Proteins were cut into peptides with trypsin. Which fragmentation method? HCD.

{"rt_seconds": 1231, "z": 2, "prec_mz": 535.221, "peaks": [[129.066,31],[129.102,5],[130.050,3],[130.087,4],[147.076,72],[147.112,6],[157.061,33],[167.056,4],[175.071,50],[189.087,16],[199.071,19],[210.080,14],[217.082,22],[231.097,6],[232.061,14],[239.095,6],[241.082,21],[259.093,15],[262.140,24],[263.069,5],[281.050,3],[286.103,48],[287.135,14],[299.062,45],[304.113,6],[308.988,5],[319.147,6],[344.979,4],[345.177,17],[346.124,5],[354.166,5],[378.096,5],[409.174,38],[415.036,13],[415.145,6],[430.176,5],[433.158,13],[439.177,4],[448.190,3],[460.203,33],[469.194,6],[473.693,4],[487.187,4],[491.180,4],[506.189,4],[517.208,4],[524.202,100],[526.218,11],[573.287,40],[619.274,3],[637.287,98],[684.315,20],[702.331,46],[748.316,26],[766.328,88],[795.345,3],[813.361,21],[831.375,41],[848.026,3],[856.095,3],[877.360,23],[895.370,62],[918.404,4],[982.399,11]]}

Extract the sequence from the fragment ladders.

Precursor (2+) at m/z 535.221: neutral mass 1068.427 Da.

The y series is read from the C-terminus and starts from water plus a proton (19.018):
y1 147.112: +128.094 = K
y2 262.140: +115.028 = D
y3 409.174: +147.034 = M(+15.99)
y4 524.202: +115.028 = D
y5 637.287: +113.085 = L/I
y6 766.328: +129.041 = E
y7 895.370: +129.042 = E
y8 982.399: +87.029 = S
From the final y ion to the full peptide (MH+): 87.04 = S

b ladder from the N-terminus, baseline proton = 1.007:
b2 175.071: +174.064 = perhaps S + S
b3 304.113: +129.042 = E
b4 433.158: +129.045 = E

This spectrum was matched to SSEELDM[+15.9949]DK, which has a computed mass of 1068.428 Da. Note that the steps do not separate L from I.

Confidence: 99%
Labelled peaks:
mz,ion
524.20,y4
637.29,y5
766.33,y6
147.08,a2
895.37,y7
175.07,b2
286.10,b3-H2O
702.33,y6-CH4SO
831.38,y7-CH4SO
573.29,y5-CH4SO
409.17,y3
157.06,b2-H2O
460.20,y4-CH4SO
748.32,y6-H2O
262.14,y2
877.36,y7-H2O
217.08,internal SE
241.08,internal EE-H2O
199.07,internal SE-H2O
345.18,y3-CH4SO
189.09,internal SE-CO
259.09,internal EE
433.16,b4
982.40,y8
526.22,precursor-H2O 2+
304.11,b3
231.10,internal EE-CO
147.11,y1
319.15,y5 2+
415.15,b4-H2O
263.07,internal DM[+15.9949]
129.10,y1-H2O
346.12,internal SEE
378.10,internal DM[+15.9949]D
918.40,y8-CH4SO
130.09,y1-NH3
506.19,y4-H2O
491.18,internal LDM[+15.9949]D
619.27,y5-H2O
448.19,y7 2+